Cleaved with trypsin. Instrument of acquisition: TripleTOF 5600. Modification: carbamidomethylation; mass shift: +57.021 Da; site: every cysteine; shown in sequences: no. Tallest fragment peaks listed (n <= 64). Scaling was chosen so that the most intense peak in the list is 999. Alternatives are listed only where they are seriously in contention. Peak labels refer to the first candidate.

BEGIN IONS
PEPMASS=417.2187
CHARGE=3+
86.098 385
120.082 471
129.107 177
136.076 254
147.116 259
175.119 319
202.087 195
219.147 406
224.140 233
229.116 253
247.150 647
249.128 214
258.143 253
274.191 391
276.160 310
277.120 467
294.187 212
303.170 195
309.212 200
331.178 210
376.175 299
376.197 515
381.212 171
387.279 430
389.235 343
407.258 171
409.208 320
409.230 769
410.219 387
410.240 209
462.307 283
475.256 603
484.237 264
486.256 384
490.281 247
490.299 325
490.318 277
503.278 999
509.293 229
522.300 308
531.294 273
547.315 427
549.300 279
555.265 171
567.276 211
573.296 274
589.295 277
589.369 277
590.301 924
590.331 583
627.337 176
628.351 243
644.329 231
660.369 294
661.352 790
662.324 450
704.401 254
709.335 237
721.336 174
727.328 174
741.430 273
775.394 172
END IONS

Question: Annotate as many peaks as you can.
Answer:
m/z 86.098: immonium L/I
m/z 120.082: immonium F
m/z 219.147: a2
m/z 258.143: y2-H2O
m/z 276.160: y2
m/z 331.178: y6^2+
m/z 389.235: y3
m/z 475.256: b4
m/z 486.256: y4-NH3
m/z 503.278: y4
m/z 567.276: y10-NH3^2+
m/z 573.296: y5-NH3
m/z 589.295: b5
m/z 644.329: y6-NH3
m/z 661.352: y6
m/z 775.394: y7

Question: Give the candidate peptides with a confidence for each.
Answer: VFEVNASNLEK
Conf.: 0.99

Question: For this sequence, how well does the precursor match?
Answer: From the calculated m/z, 417.2189, an error of -0.6 ppm follows.

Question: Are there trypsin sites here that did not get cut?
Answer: Zero.